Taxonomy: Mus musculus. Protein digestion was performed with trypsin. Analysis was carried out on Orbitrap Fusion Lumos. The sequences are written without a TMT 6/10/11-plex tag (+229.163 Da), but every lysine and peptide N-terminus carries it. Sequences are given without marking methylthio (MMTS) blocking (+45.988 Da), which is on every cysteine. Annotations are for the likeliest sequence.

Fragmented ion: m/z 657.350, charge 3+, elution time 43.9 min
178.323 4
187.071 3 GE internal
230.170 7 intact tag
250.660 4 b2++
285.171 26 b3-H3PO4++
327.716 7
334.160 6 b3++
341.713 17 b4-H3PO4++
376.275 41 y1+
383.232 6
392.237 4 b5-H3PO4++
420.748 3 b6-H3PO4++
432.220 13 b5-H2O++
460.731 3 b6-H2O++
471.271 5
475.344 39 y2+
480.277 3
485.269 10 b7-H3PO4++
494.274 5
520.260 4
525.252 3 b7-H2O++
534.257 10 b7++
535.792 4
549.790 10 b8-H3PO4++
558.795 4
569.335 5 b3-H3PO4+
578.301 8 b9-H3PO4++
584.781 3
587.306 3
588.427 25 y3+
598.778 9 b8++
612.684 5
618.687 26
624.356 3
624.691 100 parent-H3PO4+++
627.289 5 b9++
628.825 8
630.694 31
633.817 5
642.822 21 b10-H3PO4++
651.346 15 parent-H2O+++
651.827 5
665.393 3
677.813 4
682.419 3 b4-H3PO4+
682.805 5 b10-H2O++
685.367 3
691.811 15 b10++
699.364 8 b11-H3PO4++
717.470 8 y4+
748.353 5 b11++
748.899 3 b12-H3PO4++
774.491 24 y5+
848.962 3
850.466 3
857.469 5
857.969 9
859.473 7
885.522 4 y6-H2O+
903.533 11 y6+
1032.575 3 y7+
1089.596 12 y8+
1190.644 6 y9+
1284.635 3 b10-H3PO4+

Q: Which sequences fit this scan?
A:
1. RNS[+79.9663]LTGEEGELVK (very strong)

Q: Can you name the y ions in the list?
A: y1, y2, y3, y4, y5, y6, y7, y8 and y9.